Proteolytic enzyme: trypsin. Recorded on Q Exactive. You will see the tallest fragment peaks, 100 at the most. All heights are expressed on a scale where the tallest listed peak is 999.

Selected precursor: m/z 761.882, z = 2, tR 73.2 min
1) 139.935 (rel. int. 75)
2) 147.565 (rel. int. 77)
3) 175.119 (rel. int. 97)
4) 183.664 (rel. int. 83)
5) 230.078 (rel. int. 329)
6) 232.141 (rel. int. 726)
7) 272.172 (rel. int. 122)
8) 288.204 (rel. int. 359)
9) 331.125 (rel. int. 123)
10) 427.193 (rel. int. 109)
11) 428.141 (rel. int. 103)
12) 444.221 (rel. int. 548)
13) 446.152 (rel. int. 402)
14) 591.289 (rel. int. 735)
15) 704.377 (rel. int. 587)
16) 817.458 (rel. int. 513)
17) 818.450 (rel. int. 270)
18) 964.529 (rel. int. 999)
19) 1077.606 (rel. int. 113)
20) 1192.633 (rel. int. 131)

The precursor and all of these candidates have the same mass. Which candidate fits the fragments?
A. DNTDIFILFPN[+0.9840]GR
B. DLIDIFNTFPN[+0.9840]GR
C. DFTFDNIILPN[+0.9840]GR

DNTDIFILFPN[+0.9840]GR, choice A.

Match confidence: 0.99
Annotated peaks:
175.119  y1
230.078  b2
232.141  y2
331.125  b3
427.193  y4-NH3
428.141  b4-H2O
444.221  y4
446.152  b4
591.289  y5
704.377  y6
817.458  y7
964.529  y8
1077.606  y9
1192.633  y10